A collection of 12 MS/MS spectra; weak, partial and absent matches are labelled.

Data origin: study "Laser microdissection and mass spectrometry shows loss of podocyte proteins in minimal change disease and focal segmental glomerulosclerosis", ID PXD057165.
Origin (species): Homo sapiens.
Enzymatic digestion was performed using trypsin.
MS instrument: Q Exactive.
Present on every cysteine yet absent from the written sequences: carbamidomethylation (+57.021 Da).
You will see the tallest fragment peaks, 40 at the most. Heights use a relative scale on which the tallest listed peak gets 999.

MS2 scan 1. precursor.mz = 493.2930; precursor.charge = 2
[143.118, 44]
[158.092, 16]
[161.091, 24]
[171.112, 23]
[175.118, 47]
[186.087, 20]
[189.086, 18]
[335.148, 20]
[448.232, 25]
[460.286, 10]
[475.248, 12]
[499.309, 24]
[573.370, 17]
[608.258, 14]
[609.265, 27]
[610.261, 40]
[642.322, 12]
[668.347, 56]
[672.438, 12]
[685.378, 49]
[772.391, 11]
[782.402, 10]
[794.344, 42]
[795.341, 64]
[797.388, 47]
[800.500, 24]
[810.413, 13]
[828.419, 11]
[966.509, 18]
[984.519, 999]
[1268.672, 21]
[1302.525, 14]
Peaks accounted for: y5 (460.29); y6 +I (573.37); y7 +V (672.44); y9 +GA (800.50); b2 +NA (186.09); a2 (158.09)
Best hit: NAGAVIGK(+14.02)GGK [very weak]; alternatively NAGAVIGKGGK(+14.02) [very weak]
Localization is not certain.

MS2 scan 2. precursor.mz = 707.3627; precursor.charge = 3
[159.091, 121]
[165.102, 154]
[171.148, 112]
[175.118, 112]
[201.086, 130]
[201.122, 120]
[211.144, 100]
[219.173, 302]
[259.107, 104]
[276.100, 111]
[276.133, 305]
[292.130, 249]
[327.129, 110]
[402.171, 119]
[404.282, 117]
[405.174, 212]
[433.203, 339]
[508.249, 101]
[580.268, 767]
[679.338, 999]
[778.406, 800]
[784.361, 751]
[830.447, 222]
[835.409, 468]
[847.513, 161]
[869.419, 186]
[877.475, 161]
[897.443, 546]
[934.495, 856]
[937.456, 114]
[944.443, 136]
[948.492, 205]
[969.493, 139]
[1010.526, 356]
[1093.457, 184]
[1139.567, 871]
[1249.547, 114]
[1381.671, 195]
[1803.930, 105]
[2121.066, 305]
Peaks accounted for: y6 (835.41); y7 +L (948.49); b2 +EA (201.09); y14-NH3 (1803.93); b8-H2O (944.44); imm W (159.09)
Best hit: EAVEKEFEPLLNWMK(+14.02)DK [very weak]; alternatively EAVEKEFEPLLNWMKD(+14.02)K [very weak]
Localization is not certain.

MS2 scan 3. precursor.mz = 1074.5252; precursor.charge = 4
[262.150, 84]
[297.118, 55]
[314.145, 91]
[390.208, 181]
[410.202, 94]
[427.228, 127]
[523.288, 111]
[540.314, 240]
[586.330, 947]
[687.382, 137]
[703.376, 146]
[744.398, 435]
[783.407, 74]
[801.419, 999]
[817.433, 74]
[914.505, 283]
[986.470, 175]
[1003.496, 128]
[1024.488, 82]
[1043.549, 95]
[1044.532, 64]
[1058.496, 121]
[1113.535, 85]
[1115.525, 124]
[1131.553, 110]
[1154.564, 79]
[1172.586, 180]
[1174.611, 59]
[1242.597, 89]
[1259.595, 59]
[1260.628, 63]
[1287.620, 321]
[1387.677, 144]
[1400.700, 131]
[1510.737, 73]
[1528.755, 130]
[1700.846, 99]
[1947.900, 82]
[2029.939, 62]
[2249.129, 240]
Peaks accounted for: -
Best hit: not identified

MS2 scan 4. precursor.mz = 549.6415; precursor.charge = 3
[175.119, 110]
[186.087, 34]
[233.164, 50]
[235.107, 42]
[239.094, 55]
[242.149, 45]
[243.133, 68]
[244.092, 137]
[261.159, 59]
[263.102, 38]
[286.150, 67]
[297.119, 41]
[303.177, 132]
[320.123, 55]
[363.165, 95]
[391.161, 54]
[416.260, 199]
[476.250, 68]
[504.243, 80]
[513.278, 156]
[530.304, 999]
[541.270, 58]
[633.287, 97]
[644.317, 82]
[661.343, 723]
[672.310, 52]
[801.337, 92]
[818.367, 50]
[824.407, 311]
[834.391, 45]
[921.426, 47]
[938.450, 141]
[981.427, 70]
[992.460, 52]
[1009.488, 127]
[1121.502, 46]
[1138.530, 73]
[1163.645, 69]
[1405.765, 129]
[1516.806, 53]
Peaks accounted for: -
Best hit: unknown

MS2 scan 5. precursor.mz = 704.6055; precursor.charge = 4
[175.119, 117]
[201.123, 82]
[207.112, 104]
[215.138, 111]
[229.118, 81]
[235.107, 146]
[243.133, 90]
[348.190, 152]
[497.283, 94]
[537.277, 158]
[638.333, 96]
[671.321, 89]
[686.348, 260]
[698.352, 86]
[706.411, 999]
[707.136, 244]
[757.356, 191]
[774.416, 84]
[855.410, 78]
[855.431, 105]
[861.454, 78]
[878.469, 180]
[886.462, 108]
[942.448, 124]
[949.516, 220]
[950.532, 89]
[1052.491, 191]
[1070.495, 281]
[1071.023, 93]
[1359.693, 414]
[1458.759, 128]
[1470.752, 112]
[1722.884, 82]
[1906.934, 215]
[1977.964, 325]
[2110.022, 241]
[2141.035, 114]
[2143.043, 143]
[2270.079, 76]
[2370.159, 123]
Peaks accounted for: y1 +R (175.12); y5 (638.33); y14²⁺ (774.42); y17 +N(+0.98)ED (1906.93); y18 +A (1977.96); y19 +Y (2141.04); y19²⁺ (1071.02); y20 +E (2270.08); y20³⁺ (757.36); b2 +YA (235.11); b3 +L (348.19); a2 (207.11)
Best hit: YALVVEYAN(+0.98)EDARQEVGVAVHTPQR [strong]
Mods: deamidation on N9 | Protein match: Laminin subunit alpha-5 (LAMA5, O15230)

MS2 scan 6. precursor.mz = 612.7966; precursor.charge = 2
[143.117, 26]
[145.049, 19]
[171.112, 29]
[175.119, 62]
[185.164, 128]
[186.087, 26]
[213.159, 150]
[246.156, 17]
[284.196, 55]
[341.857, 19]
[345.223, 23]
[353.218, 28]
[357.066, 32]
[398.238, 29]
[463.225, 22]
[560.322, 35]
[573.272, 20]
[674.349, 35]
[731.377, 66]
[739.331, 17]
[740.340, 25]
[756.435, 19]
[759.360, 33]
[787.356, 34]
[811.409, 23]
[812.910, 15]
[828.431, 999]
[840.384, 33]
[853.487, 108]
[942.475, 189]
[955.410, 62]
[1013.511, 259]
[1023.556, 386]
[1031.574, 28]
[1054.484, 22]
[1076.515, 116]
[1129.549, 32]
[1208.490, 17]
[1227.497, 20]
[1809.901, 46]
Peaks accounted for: y1 +R (175.12); y6 (739.33); y7 +T (840.38); y8 +D (955.41); y9 +V (1054.48); b2 +VA (171.11); a2 (143.12)
Best hit: VAVDTGTQYN(+0.98)R [moderate]; alternatively VAVDTGTQ(+0.98)YNR [very weak]
Localization is not certain.

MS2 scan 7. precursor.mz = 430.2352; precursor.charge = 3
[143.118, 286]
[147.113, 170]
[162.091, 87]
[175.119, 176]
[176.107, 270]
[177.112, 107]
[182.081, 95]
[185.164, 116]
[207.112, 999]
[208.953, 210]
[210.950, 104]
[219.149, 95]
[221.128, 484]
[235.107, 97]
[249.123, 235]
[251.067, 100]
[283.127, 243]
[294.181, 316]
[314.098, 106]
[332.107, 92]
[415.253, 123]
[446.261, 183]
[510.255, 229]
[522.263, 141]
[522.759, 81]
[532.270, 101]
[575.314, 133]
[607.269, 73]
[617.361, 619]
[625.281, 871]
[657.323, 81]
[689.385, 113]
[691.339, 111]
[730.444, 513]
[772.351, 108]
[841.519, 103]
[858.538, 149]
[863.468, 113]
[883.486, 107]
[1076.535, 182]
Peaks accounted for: -
Best hit: no peptide assigned

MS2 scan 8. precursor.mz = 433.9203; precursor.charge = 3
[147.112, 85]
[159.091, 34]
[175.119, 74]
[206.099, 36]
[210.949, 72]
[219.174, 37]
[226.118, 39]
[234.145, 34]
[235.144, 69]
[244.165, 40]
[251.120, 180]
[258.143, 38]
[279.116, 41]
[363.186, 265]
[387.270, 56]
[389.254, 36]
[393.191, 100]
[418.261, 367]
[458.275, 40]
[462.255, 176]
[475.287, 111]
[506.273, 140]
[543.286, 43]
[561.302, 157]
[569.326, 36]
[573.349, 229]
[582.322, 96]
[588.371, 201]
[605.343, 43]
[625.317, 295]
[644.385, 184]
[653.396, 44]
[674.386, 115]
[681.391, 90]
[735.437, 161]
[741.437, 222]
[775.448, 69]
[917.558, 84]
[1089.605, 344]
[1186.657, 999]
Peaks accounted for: y1 +R (175.12); y3 +MS (393.19); y4 +L (506.27); y5 +V (605.34); y7 +GL (775.45); y8 +K(+14.02) (917.56); y10 +GD (1089.61); y11 +P (1186.66); b6 (582.32)
Best hit: LPGDK(+14.02)GLVLMSR [strong]
Mods: methylation on K5 | Protein match: Calnexin (CANX, P27824)

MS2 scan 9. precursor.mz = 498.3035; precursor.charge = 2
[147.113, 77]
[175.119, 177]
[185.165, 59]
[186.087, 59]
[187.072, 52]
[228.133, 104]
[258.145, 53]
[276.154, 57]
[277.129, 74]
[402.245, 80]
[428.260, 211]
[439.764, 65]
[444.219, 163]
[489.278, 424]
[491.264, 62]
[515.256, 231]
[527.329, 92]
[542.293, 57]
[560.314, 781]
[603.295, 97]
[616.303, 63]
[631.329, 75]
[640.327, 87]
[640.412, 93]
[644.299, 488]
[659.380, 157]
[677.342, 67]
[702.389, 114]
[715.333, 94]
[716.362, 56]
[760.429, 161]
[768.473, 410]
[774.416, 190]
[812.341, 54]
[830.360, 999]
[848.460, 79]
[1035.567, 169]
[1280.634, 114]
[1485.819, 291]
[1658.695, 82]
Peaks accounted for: y1 +R (175.12); y3 +PK(+27.99) (428.26); y4 +V (527.33); y5 +L (640.41); y6 +Q (768.47); b2 +VQ (228.13); b7-H2O²⁺ (402.25)
Best hit: VQQLVPK(+27.99)R [strong]
Mods: formylation on K7 | Protein match: Alpha-actinin-4 (ACTN4, O43707)

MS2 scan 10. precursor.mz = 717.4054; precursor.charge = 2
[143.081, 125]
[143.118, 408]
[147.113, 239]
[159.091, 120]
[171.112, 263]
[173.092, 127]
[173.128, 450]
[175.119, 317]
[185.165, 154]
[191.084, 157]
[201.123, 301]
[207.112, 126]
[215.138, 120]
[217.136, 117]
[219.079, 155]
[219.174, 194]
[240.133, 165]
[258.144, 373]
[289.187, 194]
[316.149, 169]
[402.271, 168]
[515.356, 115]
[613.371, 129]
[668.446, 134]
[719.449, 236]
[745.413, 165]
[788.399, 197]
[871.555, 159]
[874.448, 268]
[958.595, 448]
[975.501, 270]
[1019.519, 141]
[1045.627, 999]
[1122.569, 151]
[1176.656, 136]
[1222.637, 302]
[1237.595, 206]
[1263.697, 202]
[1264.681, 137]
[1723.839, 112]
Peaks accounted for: y1 +K (147.11); y3 +AA (289.19); y4 +L (402.27); y5 +L (515.36); y8 +SK(+27.99)L (871.56); y9 +S (958.60); y10 +S (1045.63); y11 +M (1176.66); y12 +S (1263.70); b2 +GI (171.11); b3 +S (258.14); y2-NH3 (201.12); b3-H2O (240.13); a2 (143.12); internal-AA (143.08); internal-SM-CO (191.08); internal-SM (219.08)
Best hit: GISMSSSK(+27.99)LLLAAK [strong]
Mods: formylation on K8 | Protein match: Talin-1 (TLN1, Q9Y490)

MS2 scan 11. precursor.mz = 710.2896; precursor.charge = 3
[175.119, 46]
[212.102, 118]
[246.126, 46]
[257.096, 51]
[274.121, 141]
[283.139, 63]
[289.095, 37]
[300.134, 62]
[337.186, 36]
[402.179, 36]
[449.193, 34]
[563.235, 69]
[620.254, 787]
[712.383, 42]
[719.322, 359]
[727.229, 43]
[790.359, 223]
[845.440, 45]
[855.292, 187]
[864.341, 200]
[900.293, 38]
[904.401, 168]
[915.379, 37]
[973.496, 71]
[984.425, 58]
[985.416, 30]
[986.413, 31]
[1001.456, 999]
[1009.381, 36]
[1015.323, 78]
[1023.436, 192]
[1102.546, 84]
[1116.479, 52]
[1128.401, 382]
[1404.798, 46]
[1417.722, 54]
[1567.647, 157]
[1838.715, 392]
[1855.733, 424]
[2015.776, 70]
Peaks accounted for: y1 +R (175.12); y3 +CN (449.19); y4 +N (563.24); y5 +G (620.25); y6 +V (719.32); y7 +A (790.36); y8 +N (904.40); y9 +P (1001.46); y10 +D (1116.48); y14 (1567.65); y15²⁺ +C (864.34); y16 +Q (1855.73); y17 +C (2015.78); b2 +LC (274.12); b3 +Q (402.18); b7 (900.29); b9 +ID (1128.40); y9-NH3 (984.43); y16-NH3 (1838.72); a2 (246.13); internal-PN (212.10); internal-PNA (283.14); internal-CQ (289.10)
Best hit: LCQCSDNIDPNAVGNCNR plus a sodium ion in place of a proton (+21.982 Da), site not determined [strong]
Protein match: Laminin subunit gamma-1 (LAMC1, P11047)

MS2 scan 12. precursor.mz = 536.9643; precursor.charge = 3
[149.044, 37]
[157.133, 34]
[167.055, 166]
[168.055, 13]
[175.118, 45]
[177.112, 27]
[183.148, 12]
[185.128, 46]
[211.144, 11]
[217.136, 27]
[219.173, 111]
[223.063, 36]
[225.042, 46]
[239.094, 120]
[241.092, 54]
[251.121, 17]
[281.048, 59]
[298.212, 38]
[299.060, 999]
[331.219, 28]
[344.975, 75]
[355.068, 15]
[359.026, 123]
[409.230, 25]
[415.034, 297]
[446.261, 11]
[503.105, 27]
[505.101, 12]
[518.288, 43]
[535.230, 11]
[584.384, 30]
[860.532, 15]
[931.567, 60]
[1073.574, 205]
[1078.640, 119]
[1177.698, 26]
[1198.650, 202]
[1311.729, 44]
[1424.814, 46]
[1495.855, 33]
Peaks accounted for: y1 +R (175.12); y5 (584.38); y8 +SFL (931.57); y9 +F (1078.64); y10 +V (1177.70)
Best hit: ESNTVFSFLGLK(+14.02)PR [very weak]